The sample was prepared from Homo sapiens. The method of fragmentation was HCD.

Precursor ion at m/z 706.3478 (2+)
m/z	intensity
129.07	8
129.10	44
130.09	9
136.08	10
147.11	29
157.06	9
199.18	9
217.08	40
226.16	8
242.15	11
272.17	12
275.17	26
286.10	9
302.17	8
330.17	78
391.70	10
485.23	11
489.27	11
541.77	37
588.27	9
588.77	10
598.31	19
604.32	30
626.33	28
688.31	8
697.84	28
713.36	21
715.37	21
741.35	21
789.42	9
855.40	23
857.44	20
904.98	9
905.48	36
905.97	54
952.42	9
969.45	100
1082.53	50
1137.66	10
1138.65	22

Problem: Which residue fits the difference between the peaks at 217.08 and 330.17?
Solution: The gap amounts to 113.09; the matching residue is leucine or isoleucine (L/I) at residue mass 113.08.

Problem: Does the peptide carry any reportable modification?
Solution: No, there is none to report.

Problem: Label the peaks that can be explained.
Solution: y1-H2O 129.10, y1-NH3 130.09, y1 147.11, b2 217.08, a3 302.17, b3 330.17, y8++ 485.23, y4 489.27, y9++ 541.77, y10++ 598.31, y5 626.33, precursor-NH3++ 697.84, y6 741.35, y7 855.40, y8-NH3 952.42, y8 969.45, y9 1082.53

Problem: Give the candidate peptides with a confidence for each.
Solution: TDIINNDHENVK 99%

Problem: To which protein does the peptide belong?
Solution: Glycerol-3-phosphate dehydrogenase 1-like protein (GPD1L, Q8N335), residues 53 to 64.